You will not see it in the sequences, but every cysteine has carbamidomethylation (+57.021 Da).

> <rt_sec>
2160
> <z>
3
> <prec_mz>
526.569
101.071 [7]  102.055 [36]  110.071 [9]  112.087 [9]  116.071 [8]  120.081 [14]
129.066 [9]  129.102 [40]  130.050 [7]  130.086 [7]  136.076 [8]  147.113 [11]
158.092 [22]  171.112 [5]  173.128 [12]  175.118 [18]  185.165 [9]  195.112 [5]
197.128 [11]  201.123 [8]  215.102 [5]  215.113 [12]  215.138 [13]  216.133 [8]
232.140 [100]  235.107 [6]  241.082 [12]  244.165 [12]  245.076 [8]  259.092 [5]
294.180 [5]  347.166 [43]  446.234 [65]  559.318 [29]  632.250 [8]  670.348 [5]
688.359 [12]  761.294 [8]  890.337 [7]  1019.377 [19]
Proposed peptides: {"SKDEGDEEEIVDGR": "98%"}
Formula: C62H100N18O30
Theoretical neutral mass: 1576.6853 Da
Share of listed intensity explained: 68%
Bond coverage: 9 of 13
Protein match: Bm8921 (Bm8921, A0A0J9XNK3)
Protein positions: 19-32
Order not shown by the fragments: S1-K2, D3-D6
Labelled peaks: 232.14 = y2 | 446.23 = y4 | 347.17 = y3 | 102.06 = immonium E | 559.32 = y5 | 158.09 = y1-NH3 | 1019.38 = b9 | 175.12 = y1 | 688.36 = y6 | 215.11 = y2-NH3 | 241.08 = internal EE-H2O | 112.09 = immonium R-NH3 | 632.25 = b6 | 216.13 = b2 | 245.08 = internal DE | 761.29 = b7 | 890.34 = b8 | 215.10 = internal VD | 670.35 = y6-H2O | 259.09 = internal EE

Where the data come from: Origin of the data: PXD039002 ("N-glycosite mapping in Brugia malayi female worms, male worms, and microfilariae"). Sample origin: Brugia malayi. The study maps N-linked glycosylation sites across the proteome of the filarial parasite Brugia malayi at three host stages: adult female worms, adult male worms and microfilariae. Tryptic peptides were deglycosylated with PNGase F in 18O water, either without enrichment (total) or after Fbs1-GYR enrichment of N-glycopeptides. Each stage sample was a pooled lysate analysed in technical triplicate. Sample conditions: material: microfilariae; time: microfilariae; treatment: PNGase F deglycosylation in 18O water; extract: total tryptic peptides (no enrichment). Digest: trypsin. Instrument: Q Exactive; fragmentation: HCD.